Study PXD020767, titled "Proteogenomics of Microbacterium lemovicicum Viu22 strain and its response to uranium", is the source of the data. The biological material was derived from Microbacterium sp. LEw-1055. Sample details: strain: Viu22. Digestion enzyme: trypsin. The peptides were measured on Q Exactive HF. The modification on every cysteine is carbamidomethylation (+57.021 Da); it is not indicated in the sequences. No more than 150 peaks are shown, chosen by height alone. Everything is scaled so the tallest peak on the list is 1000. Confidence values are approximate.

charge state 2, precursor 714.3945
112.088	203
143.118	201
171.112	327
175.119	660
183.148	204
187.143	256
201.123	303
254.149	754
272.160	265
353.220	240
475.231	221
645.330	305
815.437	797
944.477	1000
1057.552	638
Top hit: VATVLEGLGIGAGDR (high, 99%)
Modifications: none; Molecular formula: C61H106N18O21; Calculated mass: 1426.7780 Da; Precursor error: -2.5 ppm; Intensity explained: 93%; Bonds covered: 8 of 14; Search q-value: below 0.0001; Precursor neutral mass: 1426.774 Da; Order taken from the database: V1-A2, G7-L8, G9-I10, G11-D14
Peak assignments: R-NH3 immonium = 112.088 | a2 = 143.118 | b2 = 171.112 | y1 = 175.119 | internal TV = 201.123 | b3-H2O = 254.149 | b3 = 272.160 | b4-H2O = 353.220 | y5 = 475.231 | y7 = 645.330 | y9 = 815.437 | y10 = 944.477 | y11 = 1057.552